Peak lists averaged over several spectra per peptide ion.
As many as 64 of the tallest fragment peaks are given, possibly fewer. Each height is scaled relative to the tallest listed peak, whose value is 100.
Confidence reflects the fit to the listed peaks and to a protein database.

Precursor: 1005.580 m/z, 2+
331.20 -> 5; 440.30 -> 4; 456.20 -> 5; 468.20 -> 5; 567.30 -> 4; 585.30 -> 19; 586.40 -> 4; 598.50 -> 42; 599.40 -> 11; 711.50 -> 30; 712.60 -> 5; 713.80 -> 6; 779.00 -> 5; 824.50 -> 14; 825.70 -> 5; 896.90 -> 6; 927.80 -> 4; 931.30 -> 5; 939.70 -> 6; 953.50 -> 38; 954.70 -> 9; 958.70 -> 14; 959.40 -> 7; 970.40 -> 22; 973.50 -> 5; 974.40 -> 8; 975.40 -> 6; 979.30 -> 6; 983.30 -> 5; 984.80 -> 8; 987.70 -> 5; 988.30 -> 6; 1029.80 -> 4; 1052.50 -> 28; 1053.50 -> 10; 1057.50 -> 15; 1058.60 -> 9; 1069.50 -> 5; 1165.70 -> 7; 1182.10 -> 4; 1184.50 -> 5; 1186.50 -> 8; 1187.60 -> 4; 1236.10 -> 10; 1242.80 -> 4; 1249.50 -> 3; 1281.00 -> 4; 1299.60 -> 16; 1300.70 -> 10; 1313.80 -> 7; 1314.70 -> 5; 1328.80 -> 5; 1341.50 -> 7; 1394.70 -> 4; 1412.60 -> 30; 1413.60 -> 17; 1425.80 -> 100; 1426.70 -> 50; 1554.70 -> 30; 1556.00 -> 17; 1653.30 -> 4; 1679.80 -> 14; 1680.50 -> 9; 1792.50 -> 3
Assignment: VAADVEPYLVELLPAVIAK
Chance of being right: 99%
Elemental formula: C95H156N20O27 | Theoretical neutral mass: 2009.1449 Da | Intensity explained: 71% | Protein: Elongation factor 3 (tef3, O94489) | Residues: 85-103 | Species: Schizosaccharomyces pombe | Order not shown by the fragments: V1-V5, P14-V16, I17-K19
Assignments:
- 331.20: y3
- 456.20: b5
- 567.30: b6-H2O
- 585.30: b6
- 586.40: b6 isotope
- 598.50: y6
- 599.40: y6 isotope
- 711.50: y7
- 712.60: y7 isotope
- 824.50: y8
- 953.50: y9
- 958.70: b9
- 1052.50: y10
- 1053.50: y10 isotope
- 1057.50: b10
- 1058.60: b10 isotope
- 1165.70: y11
- 1186.50: b11
- 1187.60: b11 isotope
- 1299.60: b12
- 1300.70: b12 isotope
- 1328.80: y12
- 1394.70: b13-H2O
- 1412.60: b13
- 1413.60: b13 isotope
- 1425.80: y13
- 1426.70: y13 isotope
- 1554.70: y14
- 1679.80: b16

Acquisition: Origin (species): Schizosaccharomyces pombe. Peptides were fragmented with CID. Fragment masses are of low resolution, good to about 0.5 m/z.